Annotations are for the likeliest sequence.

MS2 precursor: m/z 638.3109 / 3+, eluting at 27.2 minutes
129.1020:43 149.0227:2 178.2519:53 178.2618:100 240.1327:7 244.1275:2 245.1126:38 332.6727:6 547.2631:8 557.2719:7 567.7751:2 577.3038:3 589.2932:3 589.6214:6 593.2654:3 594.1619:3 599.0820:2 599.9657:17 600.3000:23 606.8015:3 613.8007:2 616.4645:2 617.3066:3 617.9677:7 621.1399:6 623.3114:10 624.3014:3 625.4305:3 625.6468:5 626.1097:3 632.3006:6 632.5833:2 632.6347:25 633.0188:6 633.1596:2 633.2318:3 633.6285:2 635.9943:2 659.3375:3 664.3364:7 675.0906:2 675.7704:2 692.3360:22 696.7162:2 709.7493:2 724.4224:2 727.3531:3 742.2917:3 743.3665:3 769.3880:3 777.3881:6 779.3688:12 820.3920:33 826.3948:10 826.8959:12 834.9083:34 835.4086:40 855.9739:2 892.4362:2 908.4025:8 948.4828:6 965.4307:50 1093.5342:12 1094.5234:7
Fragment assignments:
y2: 245.1126
y6: 779.3688
y7: 908.4025
y8: 965.4307
y9: 1093.5342
y9++: 547.2631
y15+++: 599.9657
b5: 593.2654
b6: 692.3360
b7: 820.3920
b8: 948.4828
b10++: 567.7751
b12++: 727.3531
b14++: 834.9083
b13-NH3++: 769.3880
b14-NH3++: 826.3948
a6: 664.3364
parent-H2O+++: 632.3006
parent-NH3+++: 632.6347
y15+++ iso1: 600.3000
b14-NH3++ iso1: 826.8959
b14++ iso1: 835.4086
Candidate: DGTRYVQKGEYRTNPE
Reliability: 0.99
Next best: none
Mods: none
Monoisotopic mass: 1911.9075 Da
Error: +1.8 ppm
Explained intensity: 52%
Cleavages seen: 9 of 15
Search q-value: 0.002
Protein match: CD44 antigen (CD44, P16070)
Order not fixed by the main ion series: G2-Y5, Y11-R12, T13-N14, P15-E16

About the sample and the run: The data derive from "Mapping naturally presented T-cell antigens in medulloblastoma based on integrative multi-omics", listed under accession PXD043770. Organism(s): Homo sapiens. No enzymatic digestion preceded the measurement of these peptides. Run on Orbitrap Fusion Lumos, fragmented with HCD.